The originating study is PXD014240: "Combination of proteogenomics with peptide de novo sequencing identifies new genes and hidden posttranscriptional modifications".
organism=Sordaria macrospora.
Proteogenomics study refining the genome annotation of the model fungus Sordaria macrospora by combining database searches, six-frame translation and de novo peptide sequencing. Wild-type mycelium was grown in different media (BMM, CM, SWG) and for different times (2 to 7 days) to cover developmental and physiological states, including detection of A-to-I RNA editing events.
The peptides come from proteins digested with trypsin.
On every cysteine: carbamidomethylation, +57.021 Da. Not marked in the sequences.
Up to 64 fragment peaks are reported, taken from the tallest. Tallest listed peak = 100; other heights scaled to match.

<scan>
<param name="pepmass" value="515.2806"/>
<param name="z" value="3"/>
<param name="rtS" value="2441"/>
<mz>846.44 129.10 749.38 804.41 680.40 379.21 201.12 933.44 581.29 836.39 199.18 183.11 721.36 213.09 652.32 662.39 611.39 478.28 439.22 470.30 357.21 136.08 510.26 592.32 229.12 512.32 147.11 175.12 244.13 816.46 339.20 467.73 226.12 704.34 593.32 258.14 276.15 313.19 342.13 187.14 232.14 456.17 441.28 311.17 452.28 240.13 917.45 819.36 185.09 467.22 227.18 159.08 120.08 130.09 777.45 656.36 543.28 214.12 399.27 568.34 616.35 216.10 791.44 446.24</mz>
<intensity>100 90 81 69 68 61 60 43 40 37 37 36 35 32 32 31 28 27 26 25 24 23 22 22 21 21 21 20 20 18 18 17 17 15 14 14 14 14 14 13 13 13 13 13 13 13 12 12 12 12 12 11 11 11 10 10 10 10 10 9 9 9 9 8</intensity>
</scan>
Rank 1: AKQLAVPDENVFGR [99%]
Modifications: none; Formula: C68H110N20O21; Theoretical neutral mass: 1542.8154 Da; Precursor mass error: +2.9 ppm; Bond coverage: 10 of 13; Measured neutral mass: 1542.820 Da; Order not fixed by the main ion series: A1-L4
Explained peaks: 175.12 -> y1 | 232.14 -> y2 | 379.21 -> y3 | 478.28 -> y4 | 592.32 -> y5 | 721.36 -> y6 | 836.39 -> y7 | 933.44 -> y8 | 467.22 -> y8++ | 441.28 -> b4 | 512.32 -> b5 | 611.39 -> b6 | 704.34 -> y6-NH3 | 819.36 -> y7-NH3 | 543.28 -> y10-H2O++ | 183.11 -> b2-NH3 | 311.17 -> b3-NH3 | 313.19 -> QLA internal | 342.13 -> PDE internal | 456.17 -> PDEN internal | 120.08 -> immonium F